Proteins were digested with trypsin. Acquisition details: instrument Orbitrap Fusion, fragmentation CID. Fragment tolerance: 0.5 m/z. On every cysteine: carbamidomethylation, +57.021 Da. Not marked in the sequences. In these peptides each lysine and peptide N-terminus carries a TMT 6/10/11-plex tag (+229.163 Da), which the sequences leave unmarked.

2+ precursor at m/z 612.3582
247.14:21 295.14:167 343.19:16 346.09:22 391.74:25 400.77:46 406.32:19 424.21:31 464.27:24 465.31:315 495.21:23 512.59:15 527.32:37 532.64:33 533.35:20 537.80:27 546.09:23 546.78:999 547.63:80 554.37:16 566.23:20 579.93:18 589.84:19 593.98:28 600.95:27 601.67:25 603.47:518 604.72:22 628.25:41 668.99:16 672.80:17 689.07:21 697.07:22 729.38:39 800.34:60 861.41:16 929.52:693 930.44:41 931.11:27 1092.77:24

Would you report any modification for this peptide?
No modification to report.

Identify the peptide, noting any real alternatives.
* LALTTAEYL 99%

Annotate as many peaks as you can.
* 295.14 = y2
* 424.21 = y3
* 495.21 = y4
* 343.19 = b1
* 527.32 = b3
* 628.25 = b4
* 729.38 = b5
* 800.34 = b6
* 929.52 = b7
* 603.47 = p-H2O++
* 930.44 = b7 M+1

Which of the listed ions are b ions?
b1, b3, b4, b5, b6 and b7.

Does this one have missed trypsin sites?
None.

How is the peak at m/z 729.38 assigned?
m/z 729.38 is labelled b5, which refers to the first 5 residues (LALTT), charge 1+.